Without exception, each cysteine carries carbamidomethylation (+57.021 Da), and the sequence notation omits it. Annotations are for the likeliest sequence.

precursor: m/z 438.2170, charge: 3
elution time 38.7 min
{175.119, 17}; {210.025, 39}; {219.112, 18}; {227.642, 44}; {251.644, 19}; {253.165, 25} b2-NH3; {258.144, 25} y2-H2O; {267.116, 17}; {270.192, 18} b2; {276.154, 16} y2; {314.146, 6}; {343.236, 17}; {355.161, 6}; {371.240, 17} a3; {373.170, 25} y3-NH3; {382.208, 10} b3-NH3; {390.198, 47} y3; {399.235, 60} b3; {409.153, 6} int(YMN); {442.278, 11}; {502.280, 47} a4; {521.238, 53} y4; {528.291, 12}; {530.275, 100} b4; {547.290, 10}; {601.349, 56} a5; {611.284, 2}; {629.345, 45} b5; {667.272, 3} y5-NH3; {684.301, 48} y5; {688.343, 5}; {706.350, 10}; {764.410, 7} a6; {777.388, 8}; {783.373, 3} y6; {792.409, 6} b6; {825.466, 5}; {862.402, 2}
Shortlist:
#1 IREMVYMNEK	0.99
Calculated monoisotopic mass: 1311.6315 Da; Intensity explained: 71%; Backbone bonds with an ion: 7 of 9; Source protein: C3/C5 convertase (LOC106602980, A0A1S3RH23); Residues: 399-408; Precursor neutral mass: 1311.629 Da

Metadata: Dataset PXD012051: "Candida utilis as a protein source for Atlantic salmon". The sample was prepared from Salmo salar. The sample: material: blood plasma. Digestion was done with trypsin. The mass spectrometer used for acquisition was Q Exactive.